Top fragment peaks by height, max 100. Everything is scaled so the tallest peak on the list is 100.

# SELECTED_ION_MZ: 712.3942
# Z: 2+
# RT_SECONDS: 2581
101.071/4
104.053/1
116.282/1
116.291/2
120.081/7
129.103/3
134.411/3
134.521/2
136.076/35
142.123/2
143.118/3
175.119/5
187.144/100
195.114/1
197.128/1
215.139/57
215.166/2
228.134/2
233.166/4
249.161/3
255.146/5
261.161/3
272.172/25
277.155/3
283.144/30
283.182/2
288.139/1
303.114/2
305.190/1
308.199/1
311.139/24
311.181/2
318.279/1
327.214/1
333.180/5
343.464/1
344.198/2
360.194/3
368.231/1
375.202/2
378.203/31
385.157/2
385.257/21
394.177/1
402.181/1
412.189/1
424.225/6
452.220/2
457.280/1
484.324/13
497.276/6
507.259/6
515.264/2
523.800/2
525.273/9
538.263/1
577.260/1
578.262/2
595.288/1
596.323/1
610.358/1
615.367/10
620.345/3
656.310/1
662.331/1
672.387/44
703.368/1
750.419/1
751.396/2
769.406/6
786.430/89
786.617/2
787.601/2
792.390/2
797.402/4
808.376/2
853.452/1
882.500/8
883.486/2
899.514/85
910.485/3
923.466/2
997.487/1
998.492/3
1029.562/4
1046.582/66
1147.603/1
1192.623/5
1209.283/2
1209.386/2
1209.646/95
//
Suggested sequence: TIYFLNGMVLPR (prob. 0.99)
Mods: none
Calculated monoisotopic mass: 1422.7693 Da
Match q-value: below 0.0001
Source protein: NLP/P60 protein (Celly_1309, F0RH96)
Position in protein: 285-296
Species: Cellulophaga lytica
Annotated peaks: immonium M at 104.053 | immonium F at 120.081 | immonium Y at 136.076 | y1 at 175.119 | a2 at 187.144 | b2-H2O at 197.128 | b2 at 215.139 | int. LN at 228.134 | int. FL-CO at 233.166 | int. IY-CO at 249.161 | y2-NH3 at 255.146 | int. FL at 261.161 | y2 at 272.172 | int. IY at 277.155 | int. YF-CO at 283.144 | int. GMV at 288.139 | int. NGM at 303.114 | int. YF at 311.139 | int. MVL at 344.198 | b3-H2O at 360.194 | y3-NH3 at 368.231 | int. FLN at 375.202 | b3 at 378.203 | y3 at 385.257 | int. NGMV at 402.181 | int. IYF at 424.225 | y4 at 484.324 | a4 at 497.276 | b4-H2O at 507.259 | y9^2+ at 523.800 | b4 at 525.273 | int. YFLN at 538.263 | y5 at 615.367 | b5-H2O at 620.345 | y6 at 672.387 | y7-NH3 at 769.406 | y7 at 786.430 | b7-NH3 at 792.390 | y8 at 899.514 | y9-NH3 at 1029.562 | y9 at 1046.582 | y10-NH3 at 1192.623 | y10 at 1209.646

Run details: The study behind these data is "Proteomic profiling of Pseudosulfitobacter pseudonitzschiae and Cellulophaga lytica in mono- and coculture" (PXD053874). Species listed for the study: Cellulophaga lytica and Pseudosulfitobacter pseudonitzschiae. Sample details: material: cells from agar colonies; medium: RMAR agar (1.2% agar). For digestion, trypsin was used. Precursors were fragmented using HCD; instrument: Orbitrap Exploris 480.